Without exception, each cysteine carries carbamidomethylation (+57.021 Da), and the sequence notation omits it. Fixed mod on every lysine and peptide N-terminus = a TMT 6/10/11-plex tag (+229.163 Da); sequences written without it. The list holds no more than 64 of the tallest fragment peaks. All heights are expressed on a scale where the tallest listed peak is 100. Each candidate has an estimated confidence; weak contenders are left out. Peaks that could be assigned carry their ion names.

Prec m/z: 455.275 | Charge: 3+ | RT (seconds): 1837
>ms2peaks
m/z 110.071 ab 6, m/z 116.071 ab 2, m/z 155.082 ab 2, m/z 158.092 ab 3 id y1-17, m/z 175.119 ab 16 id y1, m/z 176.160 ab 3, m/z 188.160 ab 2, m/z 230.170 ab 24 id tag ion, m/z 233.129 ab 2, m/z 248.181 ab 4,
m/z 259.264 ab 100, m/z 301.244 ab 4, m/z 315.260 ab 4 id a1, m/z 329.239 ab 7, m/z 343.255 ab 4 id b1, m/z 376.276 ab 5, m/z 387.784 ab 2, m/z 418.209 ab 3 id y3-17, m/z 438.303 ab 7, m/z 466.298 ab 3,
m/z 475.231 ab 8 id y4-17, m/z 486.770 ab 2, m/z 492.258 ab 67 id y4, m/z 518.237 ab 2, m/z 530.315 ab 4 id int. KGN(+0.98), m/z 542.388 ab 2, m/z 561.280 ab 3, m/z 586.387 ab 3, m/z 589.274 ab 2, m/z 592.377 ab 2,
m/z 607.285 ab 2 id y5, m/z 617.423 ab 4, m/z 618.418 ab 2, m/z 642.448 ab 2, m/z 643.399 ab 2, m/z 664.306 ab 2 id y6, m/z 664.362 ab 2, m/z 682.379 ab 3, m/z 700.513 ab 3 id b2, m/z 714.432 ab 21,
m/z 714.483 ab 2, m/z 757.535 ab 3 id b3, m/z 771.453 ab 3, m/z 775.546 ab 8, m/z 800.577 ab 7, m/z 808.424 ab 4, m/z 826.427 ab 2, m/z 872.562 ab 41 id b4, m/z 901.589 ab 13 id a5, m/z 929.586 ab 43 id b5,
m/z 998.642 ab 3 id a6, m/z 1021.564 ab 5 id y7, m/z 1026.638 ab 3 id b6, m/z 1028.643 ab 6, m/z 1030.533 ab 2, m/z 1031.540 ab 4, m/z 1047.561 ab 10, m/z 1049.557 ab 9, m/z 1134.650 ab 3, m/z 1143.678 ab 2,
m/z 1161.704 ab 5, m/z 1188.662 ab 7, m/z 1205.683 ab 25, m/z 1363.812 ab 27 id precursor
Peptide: IKGN(+0.98)GPYR
Est. probability: 0.99
Modifications: deamidation on N4
Matched intensity: 48%
Cleavages seen: 7 of 7
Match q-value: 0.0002
Source protein: Uncharacterized protein YojF (yojF, O31858)
Protein positions: 59-66
Protein's organism: Bacillus subtilis
Residues whose order the peaks leave open: none

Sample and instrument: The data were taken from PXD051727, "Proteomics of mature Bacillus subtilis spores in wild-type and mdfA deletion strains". The sample under study is from Bacillus subtilis PY79. The study asks how metabolic differentiation during sporulation, which depends on the mdfA (yjbA) gene, affects the proteome of mature Bacillus subtilis spores. Wild-type and mdfA deletion spores were labelled with two TMT10plex tags (129C and 130N), combined, and split into eight high-pH reversed-phase fractions. Recorded for this sample: strain: PY79; material: mature spores; extract: high pH reversed-phase peptide fraction; fraction: 5. The digest was prepared with trypsin. Run on Orbitrap Fusion.